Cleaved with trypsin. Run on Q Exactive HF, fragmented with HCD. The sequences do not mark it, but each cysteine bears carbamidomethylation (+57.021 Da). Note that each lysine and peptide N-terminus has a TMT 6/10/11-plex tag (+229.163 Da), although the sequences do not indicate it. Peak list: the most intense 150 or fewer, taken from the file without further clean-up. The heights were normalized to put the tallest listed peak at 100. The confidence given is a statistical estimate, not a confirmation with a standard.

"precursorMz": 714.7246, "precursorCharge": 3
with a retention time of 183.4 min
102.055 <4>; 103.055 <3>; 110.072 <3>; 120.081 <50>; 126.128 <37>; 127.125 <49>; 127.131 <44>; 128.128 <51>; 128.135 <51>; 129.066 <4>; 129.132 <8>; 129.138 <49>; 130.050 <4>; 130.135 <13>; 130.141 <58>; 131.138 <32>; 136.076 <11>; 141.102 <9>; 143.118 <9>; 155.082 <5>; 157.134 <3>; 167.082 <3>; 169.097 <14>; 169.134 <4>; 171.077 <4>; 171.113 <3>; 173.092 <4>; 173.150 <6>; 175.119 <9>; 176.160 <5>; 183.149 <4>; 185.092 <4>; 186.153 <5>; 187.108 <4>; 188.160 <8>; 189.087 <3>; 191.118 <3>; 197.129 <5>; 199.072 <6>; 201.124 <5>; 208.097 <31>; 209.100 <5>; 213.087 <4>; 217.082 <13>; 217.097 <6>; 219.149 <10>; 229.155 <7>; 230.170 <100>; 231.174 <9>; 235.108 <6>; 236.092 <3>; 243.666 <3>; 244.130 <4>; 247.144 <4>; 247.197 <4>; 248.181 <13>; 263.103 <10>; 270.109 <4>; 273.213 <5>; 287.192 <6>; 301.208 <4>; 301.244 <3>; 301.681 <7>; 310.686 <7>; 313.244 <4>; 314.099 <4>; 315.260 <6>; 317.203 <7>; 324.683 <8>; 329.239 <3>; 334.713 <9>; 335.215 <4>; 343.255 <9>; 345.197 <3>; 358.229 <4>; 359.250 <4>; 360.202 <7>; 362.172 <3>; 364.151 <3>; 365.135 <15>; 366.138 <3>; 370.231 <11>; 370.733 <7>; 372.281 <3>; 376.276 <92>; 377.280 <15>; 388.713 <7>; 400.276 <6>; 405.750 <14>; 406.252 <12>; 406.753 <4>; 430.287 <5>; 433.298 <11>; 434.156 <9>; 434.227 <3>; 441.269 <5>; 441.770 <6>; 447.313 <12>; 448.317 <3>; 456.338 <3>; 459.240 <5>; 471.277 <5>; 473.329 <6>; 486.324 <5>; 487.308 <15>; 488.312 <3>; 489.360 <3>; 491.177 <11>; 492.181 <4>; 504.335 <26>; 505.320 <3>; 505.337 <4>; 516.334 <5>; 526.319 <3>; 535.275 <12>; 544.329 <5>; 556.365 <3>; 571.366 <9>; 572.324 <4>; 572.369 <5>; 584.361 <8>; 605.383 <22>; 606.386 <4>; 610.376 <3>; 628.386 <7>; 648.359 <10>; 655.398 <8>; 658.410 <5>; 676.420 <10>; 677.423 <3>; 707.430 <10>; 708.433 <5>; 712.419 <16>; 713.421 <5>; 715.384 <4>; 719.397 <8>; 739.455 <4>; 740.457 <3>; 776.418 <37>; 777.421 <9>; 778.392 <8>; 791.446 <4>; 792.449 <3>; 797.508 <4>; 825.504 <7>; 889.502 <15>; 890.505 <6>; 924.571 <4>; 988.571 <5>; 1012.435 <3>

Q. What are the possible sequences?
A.
1. GM(+15.99)TLAGIVFDTDATQK, 0.99

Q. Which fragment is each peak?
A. {"376.276": "y1", "504.335": "y2", "605.383": "y3", "676.420": "y4", "791.446": "y5", "287.192": "b1", "434.227": "b2", "535.275": "b3", "648.359": "b4", "719.397": "b5", "776.418": "b6", "889.502": "b7", "988.571": "b8", "359.250": "y1-17", "486.324": "y2-18", "487.308": "y2-17", "658.410": "y4-18", "370.231": "b2-64", "471.277": "b3-64", "584.361": "b4-64", "655.398": "b5-64", "712.419": "b6-64", "825.504": "b7-64", "924.571": "b8-64", "362.172": "int M(+15.99)TL", "364.151": "int FDT", "120.081": "F immonium", "230.170": "whole tag", "126.128": "tag reporter", "127.125": "tag reporter", "127.131": "tag reporter", "128.128": "tag reporter", "128.135": "tag reporter", "129.132": "tag reporter", "129.138": "tag reporter", "130.135": "tag reporter", "130.141": "tag reporter", "131.138": "tag reporter", "231.174": "whole tag isotope", "377.280": "y1 isotope", "488.312": "y2-17 isotope", "505.337": "y2 isotope", "606.386": "y3 isotope", "677.423": "y4 isotope", "713.421": "b6-64 isotope", "777.421": "b6 isotope", "792.449": "y5 isotope", "890.505": "b7 isotope"}

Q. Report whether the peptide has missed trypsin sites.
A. None were missed.

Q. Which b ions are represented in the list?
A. b1, b2, b3, b4, b5, b6, b7 and b8.